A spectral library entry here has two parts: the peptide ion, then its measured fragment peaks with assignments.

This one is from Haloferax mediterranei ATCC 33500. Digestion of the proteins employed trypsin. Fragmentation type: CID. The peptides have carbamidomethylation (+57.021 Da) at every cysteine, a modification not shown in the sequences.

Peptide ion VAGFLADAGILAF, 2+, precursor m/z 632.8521
72.079 23 imm V
74.059 10
76.057 7
86.096 99 imm L/I
102.056 7
106.045 16
120.080 15 imm F
159.091 10
166.086 100 y1
171.109 14 b2
185.129 17
201.118 15
237.122 35 y2
271.047 11
295.129 8
316.148 13
350.212 10 y3
375.204 9 b4
380.133 11
443.263 7
444.757 11
448.147 14
460.213 13
461.284 11
474.256 8
479.872 7
487.251 7
505.190 9
511.157 16
514.781 10
516.330 8
529.339 7
532.694 9
551.235 8
559.332 9 b6
560.250 16
568.686 7
593.747 9
604.987 15
606.725 11
628.792 16
639.809 11
668.113 15
680.315 8
701.846 10
704.484 8
711.978 11
721.644 13
729.422 7
764.910 7
800.465 9
802.408 11 b9
803.407 15
805.023 15
828.427 16
859.376 8
870.725 10
887.487 7
898.465 7
915.493 21 b10
929.500 8
1092.984 12
1099.635 7 b12
1145.483 7
Assignment confidence: high

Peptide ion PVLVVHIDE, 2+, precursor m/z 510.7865
70.065 38 imm P
72.079 31 imm V
74.059 22
86.095 53 imm L/I
110.071 33 imm H
136.044 13
143.115 20
145.029 11
155.031 14
169.133 100 a2
184.167 23
187.108 20
188.916 23
197.126 29 b2
198.133 22
216.995 15
223.148 21
226.080 19
257.142 28
263.085 35 y2
289.200 24
304.171 17
308.068 16
310.210 18 b3
350.135 14
350.224 12
356.187 18 y6(2+)
384.857 12
389.217 13
413.653 10
415.230 27
419.224 23
420.088 19
431.202 10
446.279 17
450.038 15
452.956 25
454.185 32
464.284 15
476.265 9
479.968 14
502.250 9
502.779 10
505.222 16
513.228 29 y4
514.974 23
534.265 12
562.214 10
562.364 9
580.688 17
588.348 17
617.417 16
621.802 10
636.223 14
636.791 12
641.287 14
642.266 19
681.276 9
711.313 15
711.352 15
758.496 10 b7
820.413 17
824.448 24 y7
825.438 32
Assignment confidence: fairly high

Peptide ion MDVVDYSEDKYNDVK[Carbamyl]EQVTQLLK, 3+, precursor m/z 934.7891
70.064 11
72.080 66 imm V
84.043 12
86.096 17 imm L/I
104.053 26 imm M
110.070 10
127.084 14
129.101 17 y1-18
130.092 10
147.112 21 y1
174.055 11
183.147 9
187.050 9
228.100 11
247.077 37 b2
346.142 100 b3
347.141 20
356.189 11
490.039 9
560.234 17 b5
565.332 22 y9(2+)
602.317 12
602.386 24 y5
609.796 10
615.365 10
697.640 12
701.449 9 y6
707.384 12
723.290 10 b6
765.304 11
787.820 12 b13(2+)
823.355 10
829.512 15 y7
845.072 13
849.747 10
868.433 9
889.466 11
901.343 11
901.466 13
920.459 15
920.777 14
924.964 10
929.451 26
929.990 12
930.097 10
943.846 13
958.550 31 y8
981.215 15
1009.463 12
1019.528 13
1030.270 11
1041.031 11
1046.453 9
1051.945 13
1054.600 13
1058.477 10
1091.019 12
1099.825 11
1100.553 10
1158.057 9
1179.571 13 y19(2+)
1229.101 10 y20(2+)
1229.619 19
1261.130 12
Assignment confidence: fairly high